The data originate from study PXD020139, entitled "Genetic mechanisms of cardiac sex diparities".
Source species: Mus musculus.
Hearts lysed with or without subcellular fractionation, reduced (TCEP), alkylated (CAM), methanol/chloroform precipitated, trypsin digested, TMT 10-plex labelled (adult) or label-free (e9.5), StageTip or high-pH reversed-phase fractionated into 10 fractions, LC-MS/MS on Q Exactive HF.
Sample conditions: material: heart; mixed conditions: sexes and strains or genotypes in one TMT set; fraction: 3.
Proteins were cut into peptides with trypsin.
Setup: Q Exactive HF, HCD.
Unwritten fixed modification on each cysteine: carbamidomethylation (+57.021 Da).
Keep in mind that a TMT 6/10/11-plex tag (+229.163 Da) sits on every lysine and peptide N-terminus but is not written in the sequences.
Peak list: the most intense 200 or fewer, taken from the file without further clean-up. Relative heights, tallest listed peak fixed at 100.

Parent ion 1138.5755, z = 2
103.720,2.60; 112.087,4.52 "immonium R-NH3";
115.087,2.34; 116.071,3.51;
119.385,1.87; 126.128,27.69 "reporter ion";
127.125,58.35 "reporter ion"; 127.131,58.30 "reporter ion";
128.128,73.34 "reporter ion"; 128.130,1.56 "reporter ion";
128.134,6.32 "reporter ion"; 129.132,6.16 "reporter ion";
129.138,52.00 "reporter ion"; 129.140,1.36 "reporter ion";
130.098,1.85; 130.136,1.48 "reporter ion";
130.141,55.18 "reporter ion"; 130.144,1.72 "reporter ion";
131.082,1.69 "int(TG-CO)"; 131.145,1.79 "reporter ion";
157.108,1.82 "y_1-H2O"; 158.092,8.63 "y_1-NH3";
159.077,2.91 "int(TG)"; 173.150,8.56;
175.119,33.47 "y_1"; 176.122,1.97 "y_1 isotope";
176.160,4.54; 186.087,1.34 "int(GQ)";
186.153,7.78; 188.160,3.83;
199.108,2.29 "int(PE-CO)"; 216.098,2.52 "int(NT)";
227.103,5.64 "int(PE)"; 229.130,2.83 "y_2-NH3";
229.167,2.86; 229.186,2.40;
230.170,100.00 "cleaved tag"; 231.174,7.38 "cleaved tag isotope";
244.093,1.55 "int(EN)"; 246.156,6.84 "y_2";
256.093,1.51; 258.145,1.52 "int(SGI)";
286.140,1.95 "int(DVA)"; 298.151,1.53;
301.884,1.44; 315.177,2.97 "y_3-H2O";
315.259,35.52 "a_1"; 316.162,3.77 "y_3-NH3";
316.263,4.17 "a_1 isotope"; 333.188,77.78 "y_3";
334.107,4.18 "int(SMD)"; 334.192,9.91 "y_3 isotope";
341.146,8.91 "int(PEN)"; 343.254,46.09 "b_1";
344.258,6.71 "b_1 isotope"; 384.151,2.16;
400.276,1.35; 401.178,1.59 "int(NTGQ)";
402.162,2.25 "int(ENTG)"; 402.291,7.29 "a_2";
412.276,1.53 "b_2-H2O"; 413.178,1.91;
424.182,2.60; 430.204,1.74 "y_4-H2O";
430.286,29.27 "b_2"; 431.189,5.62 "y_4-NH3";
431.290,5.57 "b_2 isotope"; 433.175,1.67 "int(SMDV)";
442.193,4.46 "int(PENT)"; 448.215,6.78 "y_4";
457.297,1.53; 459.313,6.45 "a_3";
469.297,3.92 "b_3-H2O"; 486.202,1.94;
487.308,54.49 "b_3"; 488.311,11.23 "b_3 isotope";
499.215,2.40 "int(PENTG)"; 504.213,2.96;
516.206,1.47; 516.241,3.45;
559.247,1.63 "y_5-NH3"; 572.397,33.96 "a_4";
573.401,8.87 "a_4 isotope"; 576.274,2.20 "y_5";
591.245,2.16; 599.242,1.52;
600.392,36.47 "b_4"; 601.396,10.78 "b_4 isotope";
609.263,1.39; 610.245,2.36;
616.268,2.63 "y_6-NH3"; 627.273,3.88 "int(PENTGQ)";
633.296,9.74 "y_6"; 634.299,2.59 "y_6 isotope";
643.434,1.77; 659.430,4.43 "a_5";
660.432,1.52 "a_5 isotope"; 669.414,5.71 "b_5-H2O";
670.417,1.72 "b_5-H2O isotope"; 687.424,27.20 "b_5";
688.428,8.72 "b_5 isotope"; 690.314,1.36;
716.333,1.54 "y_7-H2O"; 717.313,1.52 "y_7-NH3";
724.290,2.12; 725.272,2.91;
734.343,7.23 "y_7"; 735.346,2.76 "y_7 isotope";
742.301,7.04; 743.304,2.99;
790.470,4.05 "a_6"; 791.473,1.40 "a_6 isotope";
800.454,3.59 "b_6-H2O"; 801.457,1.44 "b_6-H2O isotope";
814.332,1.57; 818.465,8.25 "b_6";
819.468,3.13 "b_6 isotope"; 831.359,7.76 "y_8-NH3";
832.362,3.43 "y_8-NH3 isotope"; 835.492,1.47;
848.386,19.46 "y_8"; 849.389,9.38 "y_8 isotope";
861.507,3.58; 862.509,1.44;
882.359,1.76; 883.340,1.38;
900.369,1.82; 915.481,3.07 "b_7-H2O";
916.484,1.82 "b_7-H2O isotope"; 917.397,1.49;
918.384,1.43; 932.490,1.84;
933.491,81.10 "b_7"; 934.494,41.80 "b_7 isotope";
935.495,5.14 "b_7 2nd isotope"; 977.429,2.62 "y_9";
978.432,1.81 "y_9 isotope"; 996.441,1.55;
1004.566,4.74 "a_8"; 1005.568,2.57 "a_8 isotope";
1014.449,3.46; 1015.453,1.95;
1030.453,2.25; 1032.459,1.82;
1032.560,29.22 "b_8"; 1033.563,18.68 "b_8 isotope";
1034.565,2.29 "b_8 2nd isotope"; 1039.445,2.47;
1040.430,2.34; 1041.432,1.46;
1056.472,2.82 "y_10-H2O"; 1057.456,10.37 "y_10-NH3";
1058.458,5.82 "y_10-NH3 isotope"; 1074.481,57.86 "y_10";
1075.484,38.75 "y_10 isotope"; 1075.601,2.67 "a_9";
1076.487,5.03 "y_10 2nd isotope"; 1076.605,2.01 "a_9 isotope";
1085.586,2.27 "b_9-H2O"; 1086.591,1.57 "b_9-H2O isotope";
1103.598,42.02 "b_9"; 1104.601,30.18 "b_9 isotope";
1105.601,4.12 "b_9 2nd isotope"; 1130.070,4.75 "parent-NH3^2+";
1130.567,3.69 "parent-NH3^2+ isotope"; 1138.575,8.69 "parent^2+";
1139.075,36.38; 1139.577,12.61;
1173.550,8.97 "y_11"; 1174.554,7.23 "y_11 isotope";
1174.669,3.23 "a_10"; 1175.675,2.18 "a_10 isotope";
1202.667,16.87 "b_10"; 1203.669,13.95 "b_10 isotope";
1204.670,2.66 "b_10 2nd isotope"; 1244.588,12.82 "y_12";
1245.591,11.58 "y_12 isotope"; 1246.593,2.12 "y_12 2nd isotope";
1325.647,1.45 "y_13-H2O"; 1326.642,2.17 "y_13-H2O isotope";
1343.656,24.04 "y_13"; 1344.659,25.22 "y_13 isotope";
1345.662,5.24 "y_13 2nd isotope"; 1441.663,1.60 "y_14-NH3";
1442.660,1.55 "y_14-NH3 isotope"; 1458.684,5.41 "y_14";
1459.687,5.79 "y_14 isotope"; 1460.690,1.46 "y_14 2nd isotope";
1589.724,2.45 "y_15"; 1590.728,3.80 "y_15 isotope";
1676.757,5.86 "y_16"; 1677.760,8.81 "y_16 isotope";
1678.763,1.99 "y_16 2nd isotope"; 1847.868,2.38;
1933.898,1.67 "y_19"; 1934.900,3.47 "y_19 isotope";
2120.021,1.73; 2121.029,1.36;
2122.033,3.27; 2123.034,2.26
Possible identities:
1. LSGISMDVAVPENTGQDSAR 99%
Cleavages seen: 19 of 19
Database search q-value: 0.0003
Protein: Basement membrane-specific heparan sulfate proteoglycan core protein (Hspg2, Q05793)
Residues: 1102-1121
Protein's organism: Mus musculus
Observed mass: 2275.136 Da
Residues whose order the peaks leave open: none